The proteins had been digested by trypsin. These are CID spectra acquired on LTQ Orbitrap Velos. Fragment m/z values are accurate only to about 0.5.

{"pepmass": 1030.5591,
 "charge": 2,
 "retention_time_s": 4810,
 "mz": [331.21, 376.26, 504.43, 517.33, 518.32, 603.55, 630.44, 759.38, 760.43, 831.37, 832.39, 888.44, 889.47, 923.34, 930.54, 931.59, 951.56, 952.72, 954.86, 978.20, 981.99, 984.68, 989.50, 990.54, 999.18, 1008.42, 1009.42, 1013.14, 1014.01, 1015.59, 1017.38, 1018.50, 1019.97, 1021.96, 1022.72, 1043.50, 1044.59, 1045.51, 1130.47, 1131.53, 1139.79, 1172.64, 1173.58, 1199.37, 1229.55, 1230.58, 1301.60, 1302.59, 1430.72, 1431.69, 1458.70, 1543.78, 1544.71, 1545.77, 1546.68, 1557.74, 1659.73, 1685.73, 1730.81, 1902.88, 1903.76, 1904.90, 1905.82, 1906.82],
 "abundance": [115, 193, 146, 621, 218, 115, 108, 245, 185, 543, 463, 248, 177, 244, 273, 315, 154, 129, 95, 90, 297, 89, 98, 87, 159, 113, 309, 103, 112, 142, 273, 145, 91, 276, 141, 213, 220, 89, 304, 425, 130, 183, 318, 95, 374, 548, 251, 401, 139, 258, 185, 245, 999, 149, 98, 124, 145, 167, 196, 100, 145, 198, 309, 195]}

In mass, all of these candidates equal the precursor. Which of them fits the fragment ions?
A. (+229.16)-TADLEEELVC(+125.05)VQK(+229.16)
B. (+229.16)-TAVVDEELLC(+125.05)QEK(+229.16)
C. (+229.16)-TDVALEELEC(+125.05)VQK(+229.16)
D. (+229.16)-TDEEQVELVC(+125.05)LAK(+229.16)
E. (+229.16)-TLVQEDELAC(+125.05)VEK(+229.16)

Choice A ((+229.16)-TADLEEELVC(+125.05)VQK(+229.16)). Matched ions (b and y): 18 for A, 3 for B, 6 for C, 5 for D and 6 for E.

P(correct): 0.99
Fragment annotation:
- y1, 376.26
- y4, 831.37
- y5, 930.54
- y6, 1043.50
- y7, 1172.64
- y8, 1301.60
- y9, 1430.72
- y10, 1543.78
- b1, 331.21
- b3, 517.33
- b4, 630.44
- b5, 759.38
- b6, 888.44
- b7, 1017.38
- b8, 1130.47
- b9, 1229.55
- b3 13C, 518.32
- b6 13C, 889.47
- b7 13C, 1018.50